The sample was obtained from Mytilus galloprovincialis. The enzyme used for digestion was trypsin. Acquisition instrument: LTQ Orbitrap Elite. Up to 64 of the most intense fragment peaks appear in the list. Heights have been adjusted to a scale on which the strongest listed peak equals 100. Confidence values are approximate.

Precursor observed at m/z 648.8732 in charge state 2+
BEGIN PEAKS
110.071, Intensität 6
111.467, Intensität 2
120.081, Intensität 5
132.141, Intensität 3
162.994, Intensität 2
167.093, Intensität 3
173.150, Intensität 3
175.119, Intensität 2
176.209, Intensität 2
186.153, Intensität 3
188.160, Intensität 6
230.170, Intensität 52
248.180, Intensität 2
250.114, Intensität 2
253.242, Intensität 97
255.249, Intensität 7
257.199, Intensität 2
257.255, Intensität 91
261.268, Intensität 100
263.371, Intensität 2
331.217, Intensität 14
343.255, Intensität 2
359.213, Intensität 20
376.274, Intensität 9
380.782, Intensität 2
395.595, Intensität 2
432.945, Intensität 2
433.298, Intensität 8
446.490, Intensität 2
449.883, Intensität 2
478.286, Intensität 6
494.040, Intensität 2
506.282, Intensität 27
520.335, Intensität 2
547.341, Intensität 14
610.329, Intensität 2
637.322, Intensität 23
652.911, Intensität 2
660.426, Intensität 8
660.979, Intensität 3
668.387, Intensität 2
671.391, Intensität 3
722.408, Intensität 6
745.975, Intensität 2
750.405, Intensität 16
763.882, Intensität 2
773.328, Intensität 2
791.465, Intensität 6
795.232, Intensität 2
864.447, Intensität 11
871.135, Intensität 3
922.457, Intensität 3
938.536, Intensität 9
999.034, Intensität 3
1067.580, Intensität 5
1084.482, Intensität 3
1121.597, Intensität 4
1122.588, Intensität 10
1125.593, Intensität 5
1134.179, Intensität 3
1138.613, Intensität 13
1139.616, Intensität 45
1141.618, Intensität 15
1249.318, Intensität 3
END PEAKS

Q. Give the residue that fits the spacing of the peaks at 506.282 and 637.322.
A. The gap amounts to 131.040; the matching residue is methionine (M) at residue mass 131.040.

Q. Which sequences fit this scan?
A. (+229.16)-EFMLNGK(+229.16)
ID confidence: 99%

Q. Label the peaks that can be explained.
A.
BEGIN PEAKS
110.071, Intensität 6 unassigned
111.467, Intensität 2 unassigned
120.081, Intensität 5 imm. F
132.141, Intensität 3 unassigned
162.994, Intensität 2 unassigned
167.093, Intensität 3 unassigned
173.150, Intensität 3 unassigned
175.119, Intensität 2 unassigned
176.209, Intensität 2 unassigned
186.153, Intensität 3 unassigned
188.160, Intensität 6 unassigned
230.170, Intensität 52 cleaved tag
248.180, Intensität 2 unassigned
250.114, Intensität 2 unassigned
253.242, Intensität 97 unassigned
255.249, Intensität 7 unassigned
257.199, Intensität 2 unassigned
257.255, Intensität 91 unassigned
261.268, Intensität 100 unassigned
263.371, Intensität 2 unassigned
331.217, Intensität 14 a1
343.255, Intensität 2 unassigned
359.213, Intensität 20 b1
376.274, Intensität 9 y1
380.782, Intensität 2 unassigned
395.595, Intensität 2 unassigned
432.945, Intensität 2 unassigned
433.298, Intensität 8 y2
446.490, Intensität 2 unassigned
449.883, Intensität 2 unassigned
478.286, Intensität 6 a2
494.040, Intensität 2 unassigned
506.282, Intensität 27 b2
520.335, Intensität 2 unassigned
547.341, Intensität 14 y3
610.329, Intensität 2 unassigned
637.322, Intensität 23 b3
652.911, Intensität 2 unassigned
660.426, Intensität 8 y4
660.979, Intensität 3 unassigned
668.387, Intensität 2 unassigned
671.391, Intensität 3 unassigned
722.408, Intensität 6 a4
745.975, Intensität 2 unassigned
750.405, Intensität 16 b4
763.882, Intensität 2 unassigned
773.328, Intensität 2 unassigned
791.465, Intensität 6 y5
795.232, Intensität 2 unassigned
864.447, Intensität 11 b5
871.135, Intensität 3 unassigned
922.457, Intensität 3 unassigned
938.536, Intensität 9 y6
999.034, Intensität 3 unassigned
1067.580, Intensität 5 unassigned
1084.482, Intensität 3 unassigned
1121.597, Intensität 4 unassigned
1122.588, Intensität 10 unassigned
1125.593, Intensität 5 unassigned
1134.179, Intensität 3 unassigned
1138.613, Intensität 13 unassigned
1139.616, Intensität 45 unassigned
1141.618, Intensität 15 unassigned
1249.318, Intensität 3 unassigned
END PEAKS

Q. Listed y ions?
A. y1, y2, y3, y4, y5 and y6.

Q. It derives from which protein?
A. Heterogeneous nuclear ribonucleoprotein A1/A3 (MGAL_10B015944, A0A8B6D225), residues 191 to 197.

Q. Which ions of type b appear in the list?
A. b1, b2, b3, b4 and b5.